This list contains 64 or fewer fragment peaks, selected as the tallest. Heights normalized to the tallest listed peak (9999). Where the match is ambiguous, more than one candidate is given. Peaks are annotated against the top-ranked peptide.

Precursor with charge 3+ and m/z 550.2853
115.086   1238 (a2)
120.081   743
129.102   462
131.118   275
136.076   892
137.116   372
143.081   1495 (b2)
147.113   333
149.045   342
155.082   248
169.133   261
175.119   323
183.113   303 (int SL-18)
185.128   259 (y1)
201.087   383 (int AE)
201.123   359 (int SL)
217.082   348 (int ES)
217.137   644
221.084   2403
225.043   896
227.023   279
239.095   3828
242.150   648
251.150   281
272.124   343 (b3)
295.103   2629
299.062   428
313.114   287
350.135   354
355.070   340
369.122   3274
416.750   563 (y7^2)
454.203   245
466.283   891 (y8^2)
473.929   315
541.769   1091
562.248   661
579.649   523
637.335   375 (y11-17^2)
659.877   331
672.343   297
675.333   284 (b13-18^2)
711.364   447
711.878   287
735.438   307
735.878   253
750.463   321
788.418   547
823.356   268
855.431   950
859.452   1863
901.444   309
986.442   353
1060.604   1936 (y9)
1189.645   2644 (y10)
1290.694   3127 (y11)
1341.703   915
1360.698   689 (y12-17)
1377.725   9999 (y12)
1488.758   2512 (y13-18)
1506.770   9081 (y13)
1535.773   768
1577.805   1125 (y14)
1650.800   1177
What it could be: {"AAESTEEVSSLR(+10.01)PPR(+10.01)": "near certain, 99%"}
Monoisotopic mass: 1647.8331 Da; Bonds covered: 9 of 14; Protein: Intermembrane lipid transfer protein VPS13C (VPS13C, Q709C8); Taxon: Homo sapiens; Order taken from the database: S9-P14

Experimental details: The sample was obtained from Homo sapiens. Recorded for this sample: strain: Jurkat T cells with heavy-labelled Raji B cells; material: PD-1-OST affinity-purified complexes from cell lysate; extract: Strep-Tactin affinity purification. Protease for the digest: trypsin. MS instrument: Orbitrap Fusion Lumos. Note that fragments of known charge are reported as if singly charged.